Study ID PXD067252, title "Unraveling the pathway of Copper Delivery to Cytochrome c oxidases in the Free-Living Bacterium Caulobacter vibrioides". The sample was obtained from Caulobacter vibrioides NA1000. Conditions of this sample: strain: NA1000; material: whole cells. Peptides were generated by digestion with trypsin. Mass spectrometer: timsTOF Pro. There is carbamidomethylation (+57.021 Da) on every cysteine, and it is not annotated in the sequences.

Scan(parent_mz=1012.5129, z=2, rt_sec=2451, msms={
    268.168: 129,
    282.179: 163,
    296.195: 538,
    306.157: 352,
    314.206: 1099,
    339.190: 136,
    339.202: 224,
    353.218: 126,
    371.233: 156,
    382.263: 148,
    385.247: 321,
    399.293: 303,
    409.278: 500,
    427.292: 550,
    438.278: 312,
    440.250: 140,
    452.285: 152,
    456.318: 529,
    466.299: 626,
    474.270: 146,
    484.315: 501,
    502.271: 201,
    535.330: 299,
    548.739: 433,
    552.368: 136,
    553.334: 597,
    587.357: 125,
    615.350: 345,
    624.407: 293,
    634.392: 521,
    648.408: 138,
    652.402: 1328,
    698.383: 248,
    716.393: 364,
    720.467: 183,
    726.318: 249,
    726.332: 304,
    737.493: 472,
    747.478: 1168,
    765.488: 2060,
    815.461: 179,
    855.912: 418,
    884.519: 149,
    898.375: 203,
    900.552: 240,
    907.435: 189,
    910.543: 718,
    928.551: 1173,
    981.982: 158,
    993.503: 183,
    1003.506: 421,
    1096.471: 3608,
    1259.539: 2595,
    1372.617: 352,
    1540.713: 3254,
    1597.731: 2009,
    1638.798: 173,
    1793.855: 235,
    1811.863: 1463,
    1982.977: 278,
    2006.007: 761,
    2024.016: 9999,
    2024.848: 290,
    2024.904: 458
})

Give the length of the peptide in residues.
Residue count: 19.

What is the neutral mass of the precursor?
Computed: 2023.011 Da. Method: (m/z − 1.00728) × 2.

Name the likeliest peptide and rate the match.
#1 LVTLGPAIYPTGDYAADMR | 99%

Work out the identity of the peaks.
| m/z | ion |
|---|---|
| 268.17 | internal LGP |
| 282.18 | internal PAI |
| 296.20 | b3-H2O |
| 306.16 | y2 |
| 314.21 | b3 |
| 339.20 | internal LGPA |
| 399.29 | a4 |
| 409.28 | b4-H2O |
| 427.29 | b4 |
| 456.32 | a5 |
| 466.30 | b5-H2O |
| 484.32 | b5 |
| 548.74 | y10 2+ |
| 624.41 | a7 |
| 634.39 | b7-H2O |
| 652.40 | b7 |
| 726.32 | y6 |
| 737.49 | a8 |
| 747.48 | b8-H2O |
| 765.49 | b8 |
| 855.91 | y16 2+ |
| 898.38 | y8 |
| 900.55 | a9 |
| 910.54 | b9-H2O |
| 928.55 | b9 |
| 1003.51 | parent-H2O 2+ |
| 1096.47 | y10 |
| 1259.54 | y11 |
| 1372.62 | y12 |
| 1540.71 | y14 |
| 1597.73 | y15 |
| 1793.86 | y17-H2O |
| 1811.86 | y17 |
| 2024.02 | parent |